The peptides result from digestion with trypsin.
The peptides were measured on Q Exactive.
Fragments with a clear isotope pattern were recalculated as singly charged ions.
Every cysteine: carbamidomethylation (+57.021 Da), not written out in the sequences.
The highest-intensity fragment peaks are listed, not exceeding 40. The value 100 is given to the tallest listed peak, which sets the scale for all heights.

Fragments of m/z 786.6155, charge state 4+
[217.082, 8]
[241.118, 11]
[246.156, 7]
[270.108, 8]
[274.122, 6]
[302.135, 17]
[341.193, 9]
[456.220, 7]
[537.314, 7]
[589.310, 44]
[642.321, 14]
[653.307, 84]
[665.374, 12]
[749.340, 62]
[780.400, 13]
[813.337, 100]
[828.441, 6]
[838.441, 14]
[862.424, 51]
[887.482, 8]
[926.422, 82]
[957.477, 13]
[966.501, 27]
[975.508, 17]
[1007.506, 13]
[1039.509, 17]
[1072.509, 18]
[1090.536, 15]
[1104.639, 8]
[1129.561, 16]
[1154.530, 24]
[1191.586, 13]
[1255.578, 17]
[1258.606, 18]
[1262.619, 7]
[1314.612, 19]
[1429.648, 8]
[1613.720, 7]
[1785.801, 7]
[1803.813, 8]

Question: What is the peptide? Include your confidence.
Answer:
- SVDPSRPVQYEGGGADTTATDIICPM(+15.99)YAR (very strong)

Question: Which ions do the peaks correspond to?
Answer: 217.08 [int. DT] | 246.16 [y2] | 274.12 [int. IC] | 302.14 [b3] | 341.19 [int. PSR] | 456.22 [int. DPSR] | 537.31 [int. PSRPV] | 589.31 [y5-CH4SO] | 642.32 [b6] | 653.31 [y5] | 665.37 [int. PSRPVQ] | 749.34 [y6-CH4SO] | 813.34 [y6] | 838.44 [b8] | 862.42 [y7-CH4SO] | 926.42 [y7] | 966.50 [b9] | 975.51 [y8-CH4SO] | 1039.51 [y8] | 1090.54 [y9-CH4SO] | 1129.56 [b10] | 1154.53 [y9] | 1191.59 [y10-CH4SO] | 1255.58 [y10] | 1258.61 [b11] | 1262.62 [y11-CH4SO]

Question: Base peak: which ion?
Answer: The signal at m/z 813.337 is annotated y6: the last 6 residues (CPMYAR), charge 1+.